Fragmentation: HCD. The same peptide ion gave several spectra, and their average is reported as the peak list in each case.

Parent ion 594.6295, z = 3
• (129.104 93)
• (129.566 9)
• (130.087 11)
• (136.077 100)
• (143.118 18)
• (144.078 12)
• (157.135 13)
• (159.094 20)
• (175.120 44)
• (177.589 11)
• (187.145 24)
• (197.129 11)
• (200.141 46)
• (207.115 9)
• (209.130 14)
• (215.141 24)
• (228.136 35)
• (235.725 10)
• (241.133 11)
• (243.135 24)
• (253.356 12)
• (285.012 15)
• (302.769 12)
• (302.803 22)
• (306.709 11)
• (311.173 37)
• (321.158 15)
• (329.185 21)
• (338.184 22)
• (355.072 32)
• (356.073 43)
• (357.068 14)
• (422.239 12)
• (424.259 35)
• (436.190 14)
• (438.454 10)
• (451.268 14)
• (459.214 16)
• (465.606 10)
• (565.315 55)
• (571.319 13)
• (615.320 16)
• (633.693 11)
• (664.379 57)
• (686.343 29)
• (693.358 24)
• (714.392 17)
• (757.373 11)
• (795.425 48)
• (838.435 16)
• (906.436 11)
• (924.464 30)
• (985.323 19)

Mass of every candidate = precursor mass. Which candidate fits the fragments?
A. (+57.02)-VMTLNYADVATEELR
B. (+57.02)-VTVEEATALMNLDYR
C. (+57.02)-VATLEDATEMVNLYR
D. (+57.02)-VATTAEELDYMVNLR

C

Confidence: high, 99%
Fragment assignments:
129.104 → a1
136.077 → imm. Y
175.120 → y1
187.145 → internal TL-CO
197.129 → internal TL-H2O
200.141 → a2
215.141 → internal TL
228.136 → b2
243.135 → internal LE
311.173 → b3-H2O
321.158 → y2-NH3
329.185 → b3
338.184 → y2
424.259 → b4-H2O
451.268 → y3
459.214 → internal TLED
565.315 → y4
571.319 → b5
664.379 → y5
686.343 → b6
757.373 → b7
795.425 → y6
924.464 → y7